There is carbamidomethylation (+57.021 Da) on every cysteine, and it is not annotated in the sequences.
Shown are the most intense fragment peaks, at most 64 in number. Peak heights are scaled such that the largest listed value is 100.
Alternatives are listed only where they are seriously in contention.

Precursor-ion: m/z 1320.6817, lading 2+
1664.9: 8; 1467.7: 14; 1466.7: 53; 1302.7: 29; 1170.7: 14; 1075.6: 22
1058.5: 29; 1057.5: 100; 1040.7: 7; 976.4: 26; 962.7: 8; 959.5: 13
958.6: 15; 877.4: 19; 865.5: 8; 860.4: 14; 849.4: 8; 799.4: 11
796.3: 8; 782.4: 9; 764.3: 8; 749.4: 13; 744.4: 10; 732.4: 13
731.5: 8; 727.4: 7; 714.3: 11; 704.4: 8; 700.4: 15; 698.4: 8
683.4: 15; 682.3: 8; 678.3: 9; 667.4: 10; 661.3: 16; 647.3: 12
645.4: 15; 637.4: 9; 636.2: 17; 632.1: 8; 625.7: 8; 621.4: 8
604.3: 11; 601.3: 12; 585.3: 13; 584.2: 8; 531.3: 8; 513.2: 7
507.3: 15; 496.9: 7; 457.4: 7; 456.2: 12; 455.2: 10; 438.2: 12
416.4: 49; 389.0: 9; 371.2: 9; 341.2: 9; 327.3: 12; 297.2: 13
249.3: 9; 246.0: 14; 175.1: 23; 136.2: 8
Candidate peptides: {"YIDDNGAQVVVPAQIPSEVNDKIR": "secure, 99%"}
Mods: none | Molecular formula: C115H186N32O39 | Error: -2.5 ppm | Share of listed intensity explained: 56% | Backbone bonds with an ion: 14 of 23 | Precursor neutral mass: 2639.349 Da | Residues the ladder does not order: Y1-D4, P12-Q14, I15-E18, K22-I23
Interpreted peaks:
y1 175.1
a2 249.3
y3 416.4
b4 507.3
y4 531.3
b5-NH3 604.3
b5 621.4
y5 645.4
b6-NH3 661.3
b6 678.3
y6-NH3 727.4
b7-H2O 731.5
b7-NH3 732.4
y6 744.4
b7 749.4
a8 849.4
b8-NH3 860.4
b8 877.4
b9-H2O 958.6
b9 976.4
y9-NH3 1040.7
y9 or b10-H2O 1057.5
b10 1075.6
y10 1170.7
y13 1466.7
y13 isotope 1467.7
y15 1664.9

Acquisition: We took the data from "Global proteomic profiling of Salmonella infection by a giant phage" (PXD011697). The origin of the sample is Salmonella phage SPN3US. Sample conditions: material: cells; medium: M9CA medium with glucose. Proteins were cut into peptides with trypsin. Measured on Orbitrap Fusion Lumos. Fragment masses are of low resolution, good to about 0.5 m/z.